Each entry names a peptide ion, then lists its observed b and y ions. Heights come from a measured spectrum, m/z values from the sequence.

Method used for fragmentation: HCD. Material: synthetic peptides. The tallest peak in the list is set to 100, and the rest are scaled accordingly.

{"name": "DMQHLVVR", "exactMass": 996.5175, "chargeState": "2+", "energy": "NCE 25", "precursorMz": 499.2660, "Mz": [175.119,247.075,274.187,312.203,373.256,375.133,376.232,441.753,486.340,512.192,623.399,625.276,724.345,751.457,823.413], "rel": [21,16,14,31,33,11,23,51,58,25,100,22,18,43,11], "ion": ["y1+","b2+","y2+","y5++","y3+","b3+","y6++","y7++","y4+","b4+","y5+","b5+","b6+","y6+","b7+"]}

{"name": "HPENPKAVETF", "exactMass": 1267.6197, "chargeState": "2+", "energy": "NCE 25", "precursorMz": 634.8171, "Mz": [166.086,235.119,267.134,387.698,396.177,437.233,478.204,501.754,552.278,566.282,566.288,703.352,791.430,873.458,905.473,1002.500,1034.515,1131.568], "rel": [32,63,38,8,8,9,14,28,57,100,100,8,19,36,12,26,45,57], "ion": ["y1+","b2+","y2+","b7++","y3+","b8++","b4+","b9++","b10++","y5+","y10++","b6+","y7+","b8+","y8+","b9+","y9+","y10+"]}

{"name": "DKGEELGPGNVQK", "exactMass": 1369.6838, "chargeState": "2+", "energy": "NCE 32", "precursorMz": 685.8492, "Mz": [147.113,244.129,275.171,301.151,374.240,430.193,499.233,559.236,628.336,642.357,672.320,699.378,729.341,812.462,941.505,1070.548,1096.527,1127.569], "rel": [28,20,17,8,11,18,9,10,25,38,26,100,11,27,29,12,9,62], "ion": ["y1+","b2+","y2+","b3+","y3+","b4+","b10++","b5+","y12++","y6+","b6+","y7+","b7+","y8+","y9+","y10+","b11+","y11+"]}

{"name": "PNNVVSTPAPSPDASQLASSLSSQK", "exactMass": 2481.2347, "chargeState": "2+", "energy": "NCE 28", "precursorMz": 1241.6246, "Mz": [212.103,326.146,362.203,425.214,449.235,524.283,611.315,649.352,712.362,736.384,807.421,809.415,880.452,920.505,1048.563,1064.537,1206.632,1418.712,1602.797], "rel": [17,55,18,100,23,85,20,27,76,41,31,14,51,15,14,33,20,36,58], "ion": ["b2+","b3+","y3+","b4+","y4+","b5+","b6+","y6+","b7+","y7+","y8+","b8+","b9+","y9+","y10+","b11+","y12+","y14+","y16+"]}

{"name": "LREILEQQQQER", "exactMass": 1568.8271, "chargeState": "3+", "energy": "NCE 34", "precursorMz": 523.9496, "Mz": [175.119,256.663,270.192,280.643,304.162,313.205,377.727,399.235,432.220,441.756,505.785,512.319,560.279,625.403,688.337,754.446,816.396,882.504,945.438,1010.563], "rel": [36,2,7,1,23,2,6,27,51,1,3,97,76,100,51,82,18,25,7,7], "ion": ["y1+","b4++","b2+","y4++","y2+","b5++","b6++","b3+","y3+","b7++","b8++","b4+","y4+","b5+","y5+","b6+","y6+","b7+","y7+","b8+"]}

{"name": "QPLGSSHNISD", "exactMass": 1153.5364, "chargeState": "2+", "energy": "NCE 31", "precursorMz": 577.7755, "Mz": [134.045,221.077,334.161,339.203,411.199,511.257,585.263,672.295,759.327,816.348,929.432], "rel": [39,100,7,7,13,10,7,20,17,57,38], "ion": ["y1+","y2+","y3+","b3+","b8++","b10++","y5+","y6+","y7+","y8+","y9+"]}

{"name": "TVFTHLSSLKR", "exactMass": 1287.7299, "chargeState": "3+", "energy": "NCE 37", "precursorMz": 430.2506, "Mz": [175.119,201.123,295.685,303.214,348.192,416.298,420.756,471.280,503.330,544.814,586.298,590.362,594.348,703.446,840.505,941.553], "rel": [41,17,1,5,1,4,48,14,15,6,1,100,1,90,21,5], "ion": ["y1+","b2+","y5++","y2+","b3+","y3+","y7++","y8++","y4+","y9++","b5+","y5+","y10++","y6+","y7+","y8+"]}

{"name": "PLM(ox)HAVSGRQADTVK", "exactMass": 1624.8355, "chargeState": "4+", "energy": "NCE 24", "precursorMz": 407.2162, "Mz": [147.113,211.144,248.123,283.641,322.504,333.176,347.229,358.180,377.875,423.562,427.212,437.741,460.894,462.256,472.574,481.257,493.917,495.238,510.268,530.791,566.309,634.839,640.314,690.838], "rel": [29,4,31,33,5,15,15,4,6,7,29,6,22,4,41,100,4,27,81,83,40,15,16,44], "ion": ["y1+","b2+","b4++","b5++","b9+++","b6++","y3+","b3+","y11+++","y12+++","b12+++","y8++","b13+++","y4+","y13+++","y9++","b14+++","b4+","y14+++","y10++","y11++","y12++","b12++","b13++"]}

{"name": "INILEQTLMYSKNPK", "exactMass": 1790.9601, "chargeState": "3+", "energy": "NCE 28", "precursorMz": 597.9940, "Mz": [147.113,228.134,244.166,341.218,358.208,541.289,573.336,605.318,669.840,726.382,736.399,782.924,839.945,867.439,980.523,1081.571,1338.672], "rel": [24,84,19,17,8,7,8,21,58,97,23,100,71,25,7,17,7], "ion": ["y1+","b2+","y2+","b3+","y3+","y9++","y5+","y10++","y11++","y12++","y6+","y13++","y14++","y7+","y8+","y9+","y11+"]}

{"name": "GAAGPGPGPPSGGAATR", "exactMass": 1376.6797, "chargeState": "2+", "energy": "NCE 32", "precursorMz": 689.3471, "Mz": [129.066,175.119,200.103,257.124,276.167,347.204,354.177,358.688,407.214,411.199,418.241,435.725,475.262,484.251,508.251,512.762,532.284,561.289,565.273,589.799,619.316,625.318,660.836,662.326,716.369,813.421,846.410,870.443,967.496,1024.517,1031.490,1121.570,1178.591,1249.628], "rel": [2,3,3,6,3,2,3,1,28,12,1,2,2,53,1,16,5,100,7,61,4,11,1,1,17,49,1,17,51,20,1,14,4,1], "ion": ["b2+","y1+","b3+","b4+","y2+","y3+","b5+","y8++","y9++","b6+","y4+","y10++","y5+","y11++","b7+","y12++","y6+","y13++","b8+","y14++","y7+","y15++","y16++","b9+","y8+","y9+","b11+","y10+","y11+","y12+","b14+","y13+","y14+","y15+"]}

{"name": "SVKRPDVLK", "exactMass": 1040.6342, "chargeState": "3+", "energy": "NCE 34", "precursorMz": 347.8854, "Mz": [147.113,187.108,236.156,260.197,284.682,342.195,359.265,364.227,391.730,428.274,471.304,474.292,477.808,568.357,571.345,683.383,727.446,782.452], "rel": [100,20,3,26,13,62,15,7,5,52,5,3,10,34,10,61,16,14], "ion": ["y1+","b2+","b4++","y2+","b5++","b6++","y3+","y6++","b7++","y7++","b4+","y4+","y8++","b5+","y5+","b6+","y6+","b7+"]}